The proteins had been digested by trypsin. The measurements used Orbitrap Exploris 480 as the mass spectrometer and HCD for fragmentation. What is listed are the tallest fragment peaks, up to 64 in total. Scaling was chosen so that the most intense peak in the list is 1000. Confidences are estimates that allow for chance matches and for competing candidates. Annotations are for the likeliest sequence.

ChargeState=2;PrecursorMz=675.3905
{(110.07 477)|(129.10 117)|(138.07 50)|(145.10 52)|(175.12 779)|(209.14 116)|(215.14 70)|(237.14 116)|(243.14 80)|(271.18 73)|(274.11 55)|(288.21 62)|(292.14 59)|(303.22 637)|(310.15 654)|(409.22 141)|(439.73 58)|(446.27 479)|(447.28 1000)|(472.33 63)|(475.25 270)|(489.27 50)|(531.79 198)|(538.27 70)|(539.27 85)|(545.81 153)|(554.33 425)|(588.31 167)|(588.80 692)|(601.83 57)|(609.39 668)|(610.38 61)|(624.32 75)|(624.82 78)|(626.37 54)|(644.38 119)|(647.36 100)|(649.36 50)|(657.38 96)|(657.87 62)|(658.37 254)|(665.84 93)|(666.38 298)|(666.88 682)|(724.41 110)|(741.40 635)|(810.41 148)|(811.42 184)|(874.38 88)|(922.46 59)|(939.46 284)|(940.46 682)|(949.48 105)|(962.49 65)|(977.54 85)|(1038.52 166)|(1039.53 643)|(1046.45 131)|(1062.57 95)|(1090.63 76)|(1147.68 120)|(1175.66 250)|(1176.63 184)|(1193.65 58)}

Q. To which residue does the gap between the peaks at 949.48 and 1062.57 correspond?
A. It works out to 113.09, which fits leucine or isoleucine (L/I) (residue mass 113.08).

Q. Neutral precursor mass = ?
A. By the relation M = (m/z − 1.00728) × 2, M is 1348.766 Da.

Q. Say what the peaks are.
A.
175.12,y1 +R
288.21,y2 +I
472.33,y4 +AL
609.39,y5 +H
724.41,y6 +D
554.33,y9 2+ +LNR
243.14,b2 +LE
626.37,b5 +LNR
741.40,b6 +D
439.73,b7 2+ +H
949.48,b8 +A
475.25,b8 2+
1062.57,b9 +L
531.79,b9 2+
1175.66,b10 +I
271.18,y2-NH3
977.54,y8-NH3
489.27,y8-NH3 2+
1090.63,y9-NH3
545.81,y9-NH3 2+
215.14,a2
666.38,p-H2O 2+
666.88,p-NH3 2+
110.07,imm. H

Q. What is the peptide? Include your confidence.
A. LELNRDHALIR
Chance of being right: 0.99

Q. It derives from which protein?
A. Chaperone protein HtpG (htpG, A0A4P6HHB8, Solidesulfovibrio carbinolicus), residues 573 to 583.

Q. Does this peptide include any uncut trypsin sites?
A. 1: after R5.

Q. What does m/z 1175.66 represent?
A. Identity of m/z 1175.66: b10 - the first 10 residues (LELNRDHALI), charge 1+.